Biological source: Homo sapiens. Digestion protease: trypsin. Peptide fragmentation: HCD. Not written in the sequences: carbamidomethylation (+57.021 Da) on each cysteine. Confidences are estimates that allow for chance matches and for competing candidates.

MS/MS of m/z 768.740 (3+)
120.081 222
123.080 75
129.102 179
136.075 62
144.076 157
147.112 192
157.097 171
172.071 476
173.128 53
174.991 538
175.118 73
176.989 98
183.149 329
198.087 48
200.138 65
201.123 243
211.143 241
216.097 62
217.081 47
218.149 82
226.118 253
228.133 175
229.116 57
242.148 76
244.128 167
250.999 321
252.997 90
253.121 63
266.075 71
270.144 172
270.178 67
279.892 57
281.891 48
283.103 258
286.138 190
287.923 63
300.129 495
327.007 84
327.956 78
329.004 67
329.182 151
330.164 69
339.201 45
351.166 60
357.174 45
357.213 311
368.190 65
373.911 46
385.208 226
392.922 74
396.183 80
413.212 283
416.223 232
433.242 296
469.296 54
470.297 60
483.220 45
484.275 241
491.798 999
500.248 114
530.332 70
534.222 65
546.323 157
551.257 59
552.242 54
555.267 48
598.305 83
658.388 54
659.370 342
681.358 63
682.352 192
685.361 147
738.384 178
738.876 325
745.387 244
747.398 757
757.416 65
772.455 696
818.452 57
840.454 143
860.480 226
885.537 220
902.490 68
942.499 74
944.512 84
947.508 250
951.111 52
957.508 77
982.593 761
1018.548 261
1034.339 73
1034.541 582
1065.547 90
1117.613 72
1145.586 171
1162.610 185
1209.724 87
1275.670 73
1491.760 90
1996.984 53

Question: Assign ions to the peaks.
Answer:
- y1-H2O, 129.102
- a1, 144.076
- y1, 147.112
- b1, 172.071
- y2-H2O, 200.138
- y2-NH3, 201.123
- y2, 218.149
- b2-NH3, 283.103
- b2, 300.129
- y3-NH3, 329.182
- internal ITD, 330.164
- internal DLQ, 357.174
- b3-NH3, 396.183
- b3, 413.212
- y4, 433.242
- b4-NH3, 483.220
- b4, 500.248
- y5, 546.323
- b6-H2O, 682.352
- y7, 747.398
- y8, 860.480
- y9, 947.508
- y10, 1034.541
- y11-NH3, 1145.586
- y11, 1162.610
- y14, 1491.760

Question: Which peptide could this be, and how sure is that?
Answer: [Carbamyl]-QQLSSLITDLQSSISNLSQAK
Confidence: 99%

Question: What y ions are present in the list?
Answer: y1, y2, y4, y5, y7, y8, y9, y10, y11 and y14.

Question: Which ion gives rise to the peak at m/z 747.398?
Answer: Ion y7 is the peak at m/z 747.398: the last 7 residues (SNLSQAK), charge 1+.

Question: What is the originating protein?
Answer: Nuclear mitotic apparatus protein 1 (NUMA1, Q14980), residues 462 to 482.